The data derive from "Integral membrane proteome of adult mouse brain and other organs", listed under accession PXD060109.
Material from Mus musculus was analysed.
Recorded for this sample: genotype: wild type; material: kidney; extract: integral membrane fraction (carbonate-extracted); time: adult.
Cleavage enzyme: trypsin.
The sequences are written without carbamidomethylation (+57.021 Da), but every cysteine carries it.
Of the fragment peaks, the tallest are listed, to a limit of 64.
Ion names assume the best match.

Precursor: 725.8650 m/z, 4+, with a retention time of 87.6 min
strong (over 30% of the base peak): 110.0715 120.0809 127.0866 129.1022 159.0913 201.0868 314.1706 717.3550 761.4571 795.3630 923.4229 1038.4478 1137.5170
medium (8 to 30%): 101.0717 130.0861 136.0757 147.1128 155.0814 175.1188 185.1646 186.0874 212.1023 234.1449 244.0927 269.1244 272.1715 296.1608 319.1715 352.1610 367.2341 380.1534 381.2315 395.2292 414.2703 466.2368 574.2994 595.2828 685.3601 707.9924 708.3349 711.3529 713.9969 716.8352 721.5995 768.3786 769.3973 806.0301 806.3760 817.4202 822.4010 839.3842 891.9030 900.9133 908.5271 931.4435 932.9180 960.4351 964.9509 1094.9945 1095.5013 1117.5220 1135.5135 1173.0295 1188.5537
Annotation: 147.1128 (y1), 234.1449 (y2), 761.4571 (y7), 381.2315 (y7²⁺), 908.5271 (y8), 822.4010 (y21³⁺), 186.0874 (b2), 932.9180 (b16²⁺), 713.9969 (b18³⁺), 129.1022 (y1-H2O), 130.0861 (y1-NH3), 721.5995 (parent-NH3⁴⁺), 101.0717 (immonium Q), 110.0715 (immonium H), 120.0809 (immonium F)
Top candidate: GQLHHNTGEETRLEM(ox)DKFPFVALSK
P(correct): 90%
PTMs: oxidation on M15 | Intensity explained: 25% | Backbone bonds with an ion: 7 of 24 | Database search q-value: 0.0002 | Order not shown by the fragments: G1-Q2, L3-H4, H5-D16, P19-L23
Likely co-fragmented peptide: EALVDQAEEFSGR (2+), giving 175.1188 (y1), 201.0868 (b2), 314.1706 (b3), 319.1715 (y3), 595.2828 (y5), 795.3630 (y7), 923.4229 (y8), 1038.4478 (y9), 1137.5170 (y10)